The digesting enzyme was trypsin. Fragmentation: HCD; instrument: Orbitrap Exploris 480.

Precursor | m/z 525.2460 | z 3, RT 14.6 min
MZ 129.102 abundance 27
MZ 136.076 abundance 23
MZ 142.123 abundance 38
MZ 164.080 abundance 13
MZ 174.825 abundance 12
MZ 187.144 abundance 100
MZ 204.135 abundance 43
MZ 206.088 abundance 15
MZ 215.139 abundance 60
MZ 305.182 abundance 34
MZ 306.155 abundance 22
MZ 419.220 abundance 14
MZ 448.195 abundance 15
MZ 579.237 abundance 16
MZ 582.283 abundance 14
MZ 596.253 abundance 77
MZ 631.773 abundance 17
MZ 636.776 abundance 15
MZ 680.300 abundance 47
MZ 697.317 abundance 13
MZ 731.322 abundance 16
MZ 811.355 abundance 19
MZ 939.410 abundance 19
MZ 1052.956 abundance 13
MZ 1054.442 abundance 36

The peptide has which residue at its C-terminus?
K = lysine.

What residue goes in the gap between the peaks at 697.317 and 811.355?
For a gap of 114.038, the match is asparagine (N), with residue mass 114.043.

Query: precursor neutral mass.
It is 1572.716 Da, since (m/z − 1.00728) × 3 gives that value.

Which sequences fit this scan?
ITPAHDQNDYNTGK
How sure: 99%
Alternatives: none

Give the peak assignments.
y2+ 204.135, y3+ 305.182, y4+ 419.220, y5+ 582.283, y6+ 697.317, y7+ 811.355, y8+ 939.410, y9+ 1054.442, y10++ 596.253, y11++ 631.773, y12++ 680.300, b2+ 215.139, y1-H2O+ 129.102, a2+ 187.144, int PAH 306.155, imm. Y 136.076

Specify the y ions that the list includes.
y2, y3, y4, y5, y6, y7, y8, y9, y10, y11 and y12.

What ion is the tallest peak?
At m/z 187.144 the ion is a2+, which denotes the first 2 residues (IT), charge 1+, minus CO.

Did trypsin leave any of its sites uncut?
The peptide contains none.